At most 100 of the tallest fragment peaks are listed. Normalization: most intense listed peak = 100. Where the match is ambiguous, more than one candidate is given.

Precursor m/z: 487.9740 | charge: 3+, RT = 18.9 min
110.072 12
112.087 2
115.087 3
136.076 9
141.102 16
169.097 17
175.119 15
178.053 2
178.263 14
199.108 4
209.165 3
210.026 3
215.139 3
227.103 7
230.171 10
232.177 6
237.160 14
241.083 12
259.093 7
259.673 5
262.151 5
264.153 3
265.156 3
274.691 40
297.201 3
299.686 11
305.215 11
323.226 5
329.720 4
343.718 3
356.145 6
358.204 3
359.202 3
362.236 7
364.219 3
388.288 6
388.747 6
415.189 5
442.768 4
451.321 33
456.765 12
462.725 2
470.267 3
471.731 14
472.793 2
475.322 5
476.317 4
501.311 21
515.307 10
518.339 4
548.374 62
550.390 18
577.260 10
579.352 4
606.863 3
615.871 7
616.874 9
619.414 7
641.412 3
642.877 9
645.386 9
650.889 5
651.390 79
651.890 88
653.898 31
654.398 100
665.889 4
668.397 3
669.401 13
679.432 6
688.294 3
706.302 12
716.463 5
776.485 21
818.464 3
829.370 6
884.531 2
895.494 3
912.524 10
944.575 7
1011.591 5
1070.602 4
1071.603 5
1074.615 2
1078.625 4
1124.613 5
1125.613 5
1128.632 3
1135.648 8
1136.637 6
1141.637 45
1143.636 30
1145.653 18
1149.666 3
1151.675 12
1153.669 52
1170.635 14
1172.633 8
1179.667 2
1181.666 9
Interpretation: [TMTpro]-GRPAPEVK[TMTpro] (almost certain, 99%)
Modified residues: a TMTpro tag on the N-terminus and a TMTpro tag on K8 | Molecular formula: C53[13C]14H114N14[15N]4O17 | Theoretical neutral mass: 1460.8960 Da | Precursor error: +2.8 ppm | Matched intensity: 17% | Bonds covered: 6 of 7
Fragment ions: 112.09 [imm(R-17)] | 259.67 [b2(2+)] | 299.69 [b3-17(2+)] | 305.22 [cleaved tag] | 343.72 [b4(2+)] | 362.24 [b1] | 388.75 [y4(2+)] | 451.32 [y1] | 456.77 [b6(2+)] | 472.79 [y6(2+)] | 501.31 [b2-17] | 518.34 [b2] | 550.39 [y2] | 669.40 [b4-17] | 679.43 [y3] | 776.49 [y4] | 884.53 [a6] | 895.49 [b6-17] | 912.52 [b6] | 944.58 [y6] | 1011.59 [b7]

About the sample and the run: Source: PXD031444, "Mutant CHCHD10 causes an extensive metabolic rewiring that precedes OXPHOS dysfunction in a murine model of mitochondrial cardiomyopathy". Sample from Mus musculus. Recorded for this sample: material: heart. For digestion, trypsin was used. Fragment spectra were generated by HCD and measured on Orbitrap Fusion Lumos.